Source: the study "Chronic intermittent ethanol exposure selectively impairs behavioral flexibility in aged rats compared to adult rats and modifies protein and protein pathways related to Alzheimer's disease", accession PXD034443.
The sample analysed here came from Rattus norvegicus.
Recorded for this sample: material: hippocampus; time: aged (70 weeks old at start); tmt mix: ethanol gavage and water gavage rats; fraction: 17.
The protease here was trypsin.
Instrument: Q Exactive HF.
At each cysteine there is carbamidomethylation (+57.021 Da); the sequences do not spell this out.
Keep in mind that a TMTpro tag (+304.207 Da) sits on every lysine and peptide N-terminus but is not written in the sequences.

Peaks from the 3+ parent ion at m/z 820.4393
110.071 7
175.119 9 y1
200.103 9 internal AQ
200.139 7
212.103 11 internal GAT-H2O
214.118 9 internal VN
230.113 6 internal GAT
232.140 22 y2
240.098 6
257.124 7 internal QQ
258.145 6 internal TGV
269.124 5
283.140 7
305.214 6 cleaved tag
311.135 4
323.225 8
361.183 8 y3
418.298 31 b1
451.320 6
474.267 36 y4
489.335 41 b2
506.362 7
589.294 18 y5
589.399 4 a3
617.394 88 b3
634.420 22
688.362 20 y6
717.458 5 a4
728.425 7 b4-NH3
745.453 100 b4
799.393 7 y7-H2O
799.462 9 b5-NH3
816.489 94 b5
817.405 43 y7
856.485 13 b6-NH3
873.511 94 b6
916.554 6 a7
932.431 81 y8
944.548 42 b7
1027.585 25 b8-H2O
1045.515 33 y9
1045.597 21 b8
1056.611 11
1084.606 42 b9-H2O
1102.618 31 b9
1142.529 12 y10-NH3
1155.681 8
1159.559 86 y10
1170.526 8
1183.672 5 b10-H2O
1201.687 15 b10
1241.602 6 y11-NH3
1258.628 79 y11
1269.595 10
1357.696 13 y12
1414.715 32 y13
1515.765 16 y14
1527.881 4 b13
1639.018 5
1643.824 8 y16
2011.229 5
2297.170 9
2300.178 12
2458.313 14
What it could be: {"LAQQAGATGVVNIDEVDLEGR": "high, 99%"}
Mods: only the fixed ones | Elemental formula: C98[13C]7H176N28[15N]2O37 | Calculated monoisotopic mass: 2458.2988 Da | Precursor error: -1.1 ppm | Bond coverage: 20 of 20 | Organism: Rattus norvegicus | Residues the ladder does not order: none